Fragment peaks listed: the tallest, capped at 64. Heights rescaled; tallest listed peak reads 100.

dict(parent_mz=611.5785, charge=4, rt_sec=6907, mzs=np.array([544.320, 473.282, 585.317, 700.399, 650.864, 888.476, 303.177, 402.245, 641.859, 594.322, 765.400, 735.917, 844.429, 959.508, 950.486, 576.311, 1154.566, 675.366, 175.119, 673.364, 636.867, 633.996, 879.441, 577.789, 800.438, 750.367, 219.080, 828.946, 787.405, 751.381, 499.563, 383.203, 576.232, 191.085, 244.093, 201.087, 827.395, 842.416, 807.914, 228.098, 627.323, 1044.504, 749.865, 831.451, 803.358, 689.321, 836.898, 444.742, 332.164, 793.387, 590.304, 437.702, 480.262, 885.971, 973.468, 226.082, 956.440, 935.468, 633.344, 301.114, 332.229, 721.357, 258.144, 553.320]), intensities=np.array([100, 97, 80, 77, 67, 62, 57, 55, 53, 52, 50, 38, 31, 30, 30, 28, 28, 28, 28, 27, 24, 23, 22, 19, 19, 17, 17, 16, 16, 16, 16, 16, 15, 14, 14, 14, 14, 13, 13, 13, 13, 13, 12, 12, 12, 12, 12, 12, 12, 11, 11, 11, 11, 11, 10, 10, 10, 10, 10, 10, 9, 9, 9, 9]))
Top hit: RVTINK[Carbamidomethyl]DTTTIVAEGNEAAVGAR
Confidence in the match: long shot
Other contenders: RVTINKD[Carbamidomethyl]TTTIVAEGNEAAVGAR - long shot; [Carbamidomethyl]-RVTINKDTTTIVAEGNEAAVGAR - long shot
Localization is not certain.
Precursor neutral mass: 2442.285 Da
Peak labels (best match): 175.12 -> y1, 201.09 -> int AE, 226.08 -> int NE-H2O, 244.09 -> int NE, 301.11 -> int EGN, 303.18 -> y3, 402.25 -> y4, 473.28 -> y5, 544.32 -> y6, 585.32 -> b10-H2O^2+, 594.32 -> b10^2+, 634.00 -> b17^3+, 641.86 -> b11-H2O^2+, 650.86 -> b11^2+, 673.36 -> y7, 700.40 -> b12^2+, 735.92 -> b13^2+, 787.41 -> y8, 800.44 -> b14^2+, 827.40 -> y9-NH3, 828.95 -> b15^2+, 844.43 -> y9, 885.97 -> b16^2+, 950.49 -> b17^2+, 956.44 -> y10-NH3, 973.47 -> y10, 1044.50 -> y11

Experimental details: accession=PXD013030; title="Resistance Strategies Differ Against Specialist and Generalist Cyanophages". Sample details: organism: Synechococcus; treatment: uninfected. The proteins were cleaved with trypsin. Recorded with HCD fragmentation (instrument: Q Exactive).